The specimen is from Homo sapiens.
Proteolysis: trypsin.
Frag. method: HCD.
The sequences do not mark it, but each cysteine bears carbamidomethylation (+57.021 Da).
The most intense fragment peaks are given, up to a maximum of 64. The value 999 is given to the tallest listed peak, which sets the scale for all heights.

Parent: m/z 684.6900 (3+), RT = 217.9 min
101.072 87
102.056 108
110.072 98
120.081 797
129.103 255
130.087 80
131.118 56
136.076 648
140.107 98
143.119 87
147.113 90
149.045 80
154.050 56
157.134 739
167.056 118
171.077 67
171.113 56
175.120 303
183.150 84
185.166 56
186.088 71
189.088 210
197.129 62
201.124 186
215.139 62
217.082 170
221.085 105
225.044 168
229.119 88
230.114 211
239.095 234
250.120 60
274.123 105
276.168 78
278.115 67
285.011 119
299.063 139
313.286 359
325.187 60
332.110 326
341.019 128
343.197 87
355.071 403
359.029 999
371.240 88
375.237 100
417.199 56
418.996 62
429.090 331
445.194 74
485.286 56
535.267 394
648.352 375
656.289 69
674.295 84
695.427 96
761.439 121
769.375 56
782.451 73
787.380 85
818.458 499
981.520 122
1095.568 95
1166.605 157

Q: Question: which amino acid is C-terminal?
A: R, that is, arginine.

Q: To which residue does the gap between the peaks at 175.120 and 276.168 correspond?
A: The gap amounts to 101.048; the matching residue is threonine (T) at residue mass 101.048.

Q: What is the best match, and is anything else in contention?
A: SEDITQIVANYGLICVTR - 90%

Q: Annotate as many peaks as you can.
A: 101.072 = immonium Q, 102.056 = immonium E, 136.076 = immonium Y, 175.120 = y1, 189.088 = a2, 217.082 = b2, 276.168 = y2, 325.187 = internal ITQ-H2O, 332.110 = b3, 343.197 = internal ITQ, 375.237 = y3, 417.199 = a4, 445.194 = b4, 535.267 = y4, 648.352 = y5, 656.289 = b6-H2O, 674.295 = b6, 761.439 = y6, 769.375 = b7-H2O, 787.380 = b7, 818.458 = y7, 981.520 = y8, 1095.568 = y9, 1166.605 = y10

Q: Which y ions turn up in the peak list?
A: y1, y2, y3, y4, y5, y6, y7, y8, y9 and y10.

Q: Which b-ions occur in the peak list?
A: b2, b3, b4, b6 and b7.

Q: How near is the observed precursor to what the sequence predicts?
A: We calculate m/z 684.6859, so the error is +6.1 ppm.